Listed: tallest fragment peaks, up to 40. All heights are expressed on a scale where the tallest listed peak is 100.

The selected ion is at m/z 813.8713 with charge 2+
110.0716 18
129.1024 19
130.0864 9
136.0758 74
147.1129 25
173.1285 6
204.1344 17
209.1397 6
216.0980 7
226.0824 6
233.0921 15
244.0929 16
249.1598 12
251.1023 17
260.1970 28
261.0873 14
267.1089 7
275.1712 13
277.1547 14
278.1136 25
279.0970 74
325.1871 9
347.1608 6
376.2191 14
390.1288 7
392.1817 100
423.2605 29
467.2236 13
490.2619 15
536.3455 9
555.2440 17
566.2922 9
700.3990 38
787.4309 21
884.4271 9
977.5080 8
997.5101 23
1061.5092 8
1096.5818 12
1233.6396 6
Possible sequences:
1) YNEDQW[Trp->Kynurenin]SPLNTAGK	0.90
Chemical formula: C70H103N19O26; Monoisotopic mass: 1625.7322 Da; Intensity explained: 40%; Order taken from the database: Y1-N2, E3-Q5, P8-L9
Identified fragments: 129.1024: y1-H2O; 130.0864: y1-NH3; 136.0758: imm. Y; 147.1129: y1; 204.1344: y2; 261.0873: b2-NH3; 275.1712: y3; 278.1136: b2; 325.1871: int PLN; 376.2191: y4; 390.1288: b3-NH3; 490.2619: y5; 700.3990: y7; 787.4309: y8; 977.5080: y9

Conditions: The study covers Spodoptera frugiperda and Trichoplusia ni. Sample details: strain: Sf21; material: cells; extract: tryptic peptides, high pH reversed-phase prefractionated; method: MaxQuant Andromeda peak list, HCD FTMS. Proteins were subjected to digestion with trypsin. Where isotope peaks gave a fragment's charge, it was converted to its singly charged m/z.